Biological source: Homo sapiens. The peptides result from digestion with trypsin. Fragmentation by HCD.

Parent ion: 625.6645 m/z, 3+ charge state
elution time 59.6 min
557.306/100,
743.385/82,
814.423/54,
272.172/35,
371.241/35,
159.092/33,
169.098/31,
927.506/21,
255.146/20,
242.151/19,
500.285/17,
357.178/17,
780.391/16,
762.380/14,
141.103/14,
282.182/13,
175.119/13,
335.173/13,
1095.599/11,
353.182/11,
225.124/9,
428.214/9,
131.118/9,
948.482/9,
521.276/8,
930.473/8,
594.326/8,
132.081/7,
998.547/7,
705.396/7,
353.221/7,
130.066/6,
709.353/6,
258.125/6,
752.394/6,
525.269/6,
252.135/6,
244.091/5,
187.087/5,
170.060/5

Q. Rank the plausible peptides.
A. LQDAPPGTPAIAWGEVPR
Estimated probability: 99%

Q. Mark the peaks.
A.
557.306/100 [y5],
743.385/82 [y6],
814.423/54 [y7],
272.172/35 [y2],
371.241/35 [y3],
159.092/33 [immonium W],
169.098/31 [internal AP],
927.506/21 [y8],
255.146/20 [y2-NH3],
242.151/19 [b2],
500.285/17 [y4],
357.178/17 [b3],
780.391/16 [b8],
762.380/14 [b8-H2O],
141.103/14 [internal AP-CO],
282.182/13 [internal PAI],
175.119/13 [y1],
335.173/13 [unassigned],
1095.599/11 [y10],
353.182/11 [internal PPGT],
225.124/9 [b2-NH3],
428.214/9 [b4],
131.118/9 [unassigned],
948.482/9 [b10],
521.276/8 [internal PPGTPA],
930.473/8 [b10-H2O],
594.326/8 [unassigned],
132.081/7 [unassigned],
998.547/7 [y9],
705.396/7 [unassigned],
353.221/7 [internal PAIA],
130.066/6 [unassigned],
709.353/6 [unassigned],
258.125/6 [internal AW],
752.394/6 [a8],
525.269/6 [b5],
252.135/6 [internal PPG],
244.091/5 [internal QD],
187.087/5 [unassigned],
170.060/5 [unassigned]

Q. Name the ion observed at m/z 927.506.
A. Assignment for m/z 927.506: y8, i.e. the last 8 residues (IAWGEVPR), charge 1+.

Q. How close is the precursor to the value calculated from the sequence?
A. The calculated m/z comes out at 625.6635, for an error of +1.6 ppm.